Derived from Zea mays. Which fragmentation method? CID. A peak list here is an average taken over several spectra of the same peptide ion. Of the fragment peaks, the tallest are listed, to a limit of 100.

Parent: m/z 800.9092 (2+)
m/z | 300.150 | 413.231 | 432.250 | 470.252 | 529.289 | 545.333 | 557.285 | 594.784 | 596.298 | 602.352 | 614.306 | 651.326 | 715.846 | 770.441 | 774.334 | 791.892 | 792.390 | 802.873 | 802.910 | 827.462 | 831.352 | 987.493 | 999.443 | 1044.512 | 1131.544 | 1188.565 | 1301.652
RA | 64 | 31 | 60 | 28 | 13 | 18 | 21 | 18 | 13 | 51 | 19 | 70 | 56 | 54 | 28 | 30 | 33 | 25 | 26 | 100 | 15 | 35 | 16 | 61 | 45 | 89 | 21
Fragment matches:
432.250,y4
545.333,y5
602.352,y6
770.441,y8
827.462,y9
987.493,y10
1044.512,y11
1131.544,y12
1188.565,y13
594.784,y13++
1301.652,y14
651.326,y14++
715.846,y15++
300.150,b3
413.231,b4
470.252,b5
557.285,b6
614.306,b7
774.334,b8
831.352,b9
999.443,b11
596.298,b7-H2O
529.289,a6
791.892,p-H2O++
792.390,p-NH3++
Suggested sequence: AVELGSGC(cam)GPAGLGLSR
Probability correct: 0.99
Modified residues: carbamidomethylation on C8
Intensity explained: 95%
Cleavages seen: 11 of 16
Order not fixed by the main ion series: A1-V2, P10-A11, G14-R17